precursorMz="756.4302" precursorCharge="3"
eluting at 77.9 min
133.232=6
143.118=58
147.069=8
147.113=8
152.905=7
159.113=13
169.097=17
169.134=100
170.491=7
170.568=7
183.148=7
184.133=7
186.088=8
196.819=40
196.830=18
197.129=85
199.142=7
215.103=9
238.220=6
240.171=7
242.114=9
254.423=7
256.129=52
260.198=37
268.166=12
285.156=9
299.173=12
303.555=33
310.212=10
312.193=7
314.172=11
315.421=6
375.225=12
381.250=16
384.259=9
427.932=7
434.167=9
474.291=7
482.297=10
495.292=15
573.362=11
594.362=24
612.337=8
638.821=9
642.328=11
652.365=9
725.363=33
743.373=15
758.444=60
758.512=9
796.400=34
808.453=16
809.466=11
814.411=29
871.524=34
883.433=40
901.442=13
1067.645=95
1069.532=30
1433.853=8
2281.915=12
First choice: (cam)-IPITC(cam)TASVSLPVIGQVVDLK [medium, 75%]
Measured neutral mass: 2266.269 Da
Peak assignments:
143.118 → a1+
147.113 → y1+
169.134 → int(PV-CO)
186.088 → int(GQ)
197.129 → int(PV)
199.142 → int(VV)
215.103 → int(VD)
240.171 → a2+
260.198 → y2+
268.166 → b2+
285.156 → int(GQV)
299.173 → int(IGQ)
310.212 → int(LPV)
312.193 → int(PIT)
314.172 → int(VVD)
375.225 → y3+
381.250 → b3+
434.167 → int(TC(cam)TA)
474.291 → y4+
482.297 → b4+
495.292 → int(PVIGQ)
573.362 → y5+
594.362 → int(PVIGQV)
642.328 → b5+
725.363 → b6-H2O+
743.373 → b6+
758.444 → y7+
796.400 → b7-H2O+
814.411 → b7+
871.524 → y8+
883.433 → b8-H2O+
901.442 → b8+
1067.645 → y10+
1069.532 → b10-H2O+

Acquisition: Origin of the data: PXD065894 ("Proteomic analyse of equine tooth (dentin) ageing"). organism=Equus caballus. Proteolytic enzyme: trypsin. The instrument used was Q Exactive HF.